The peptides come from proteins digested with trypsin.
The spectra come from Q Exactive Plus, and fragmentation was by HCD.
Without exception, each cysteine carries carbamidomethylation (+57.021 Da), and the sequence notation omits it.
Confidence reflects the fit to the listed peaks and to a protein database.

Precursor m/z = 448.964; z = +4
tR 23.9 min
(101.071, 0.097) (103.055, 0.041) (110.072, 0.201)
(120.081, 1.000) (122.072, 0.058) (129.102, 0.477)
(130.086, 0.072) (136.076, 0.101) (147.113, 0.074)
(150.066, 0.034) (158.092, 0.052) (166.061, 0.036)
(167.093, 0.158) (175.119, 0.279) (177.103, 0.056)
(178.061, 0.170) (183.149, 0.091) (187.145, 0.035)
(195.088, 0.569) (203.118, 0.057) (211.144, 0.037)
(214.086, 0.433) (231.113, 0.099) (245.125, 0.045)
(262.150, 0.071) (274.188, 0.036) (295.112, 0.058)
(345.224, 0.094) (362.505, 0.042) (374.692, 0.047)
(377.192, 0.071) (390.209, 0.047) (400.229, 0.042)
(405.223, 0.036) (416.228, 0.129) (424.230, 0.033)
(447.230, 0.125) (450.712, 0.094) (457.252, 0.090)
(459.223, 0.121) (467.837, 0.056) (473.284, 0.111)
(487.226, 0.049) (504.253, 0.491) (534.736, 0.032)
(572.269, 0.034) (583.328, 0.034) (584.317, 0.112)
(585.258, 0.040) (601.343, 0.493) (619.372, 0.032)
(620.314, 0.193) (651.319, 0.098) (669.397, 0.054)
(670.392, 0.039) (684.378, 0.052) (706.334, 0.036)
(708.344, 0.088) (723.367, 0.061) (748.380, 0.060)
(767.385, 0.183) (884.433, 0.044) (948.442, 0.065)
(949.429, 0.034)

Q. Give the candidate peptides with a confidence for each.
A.
- GHPIPHGGM(+15.99)QGGFGGQSR	confident, 99%

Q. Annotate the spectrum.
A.
101.07,immonium Q
110.07,immonium H
120.08,immonium F
158.09,y1-NH3
167.09,a2
175.12,y1
183.15,internal-PI-CO
195.09,b2
203.12,b4++
211.14,internal-PI
245.13,y2-NH3
262.15,y2
362.51,b11+++
377.19,b8++
390.21,y3
405.22,b4
447.23,y4
450.71,b9++
487.23,y5-NH3
504.25,y5
534.74,b11-NH3++
651.32,y6
708.34,y7
Probably mixed in: FM(+15.99)QQAVR, 2+, precursor 448.23. Ions: y2 274.19, b2 295.11, y3 345.22, y4 473.28, y5 601.34, y6 748.38